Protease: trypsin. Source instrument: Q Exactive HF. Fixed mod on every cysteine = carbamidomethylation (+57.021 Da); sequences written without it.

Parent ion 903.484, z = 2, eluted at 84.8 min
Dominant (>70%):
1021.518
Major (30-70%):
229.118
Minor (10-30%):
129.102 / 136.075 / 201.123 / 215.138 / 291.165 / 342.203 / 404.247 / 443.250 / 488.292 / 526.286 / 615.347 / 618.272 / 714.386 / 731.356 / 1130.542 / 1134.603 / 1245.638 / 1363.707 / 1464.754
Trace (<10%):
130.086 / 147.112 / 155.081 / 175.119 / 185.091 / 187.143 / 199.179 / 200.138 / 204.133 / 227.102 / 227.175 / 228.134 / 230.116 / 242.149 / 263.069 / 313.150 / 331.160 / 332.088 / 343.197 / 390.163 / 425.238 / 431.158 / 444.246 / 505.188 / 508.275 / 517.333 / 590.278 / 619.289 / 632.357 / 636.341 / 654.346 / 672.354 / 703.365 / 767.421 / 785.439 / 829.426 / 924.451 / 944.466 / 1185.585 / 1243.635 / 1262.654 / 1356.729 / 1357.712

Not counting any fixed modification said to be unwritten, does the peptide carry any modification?
Modifications to report: none.

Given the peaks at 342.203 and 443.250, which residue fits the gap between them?
Taking the difference yields 101.047, in agreement with threonine (T), residue mass 101.048.

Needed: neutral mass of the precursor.
The calculation (m/z − 1.00728) × 2 returns 1804.953 Da.

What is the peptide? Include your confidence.
DLLTTQLPYEDIISGK (99%)

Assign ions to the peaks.
y1-18: 129.10
y1-17: 130.09
Y immonium: 136.08
y1: 147.11
LT-28 internal: 187.14
LL-28 internal: 199.18
a2: 201.12
y2: 204.13
LT internal: 215.14
LL internal: 227.18
b2: 229.12
QL internal: 242.15
y3: 291.17
TTQ-18 internal: 313.15
TTQ internal: 331.16
b3: 342.20
TQL internal: 343.20
PYE internal: 390.16
y4: 404.25
b4-18: 425.24
b4: 443.25
LTTQ internal: 444.25
PYED internal: 505.19
y5: 517.33
b5-18: 526.29
PYEDI internal: 618.27
y6: 632.36
b6-18: 654.35
b6: 672.35
PYEDII internal: 731.36
b7-18: 767.42
b7: 785.44
y9: 1021.52
y10: 1134.60
y11-17: 1245.64
y11: 1262.65
y12: 1363.71
y13: 1464.75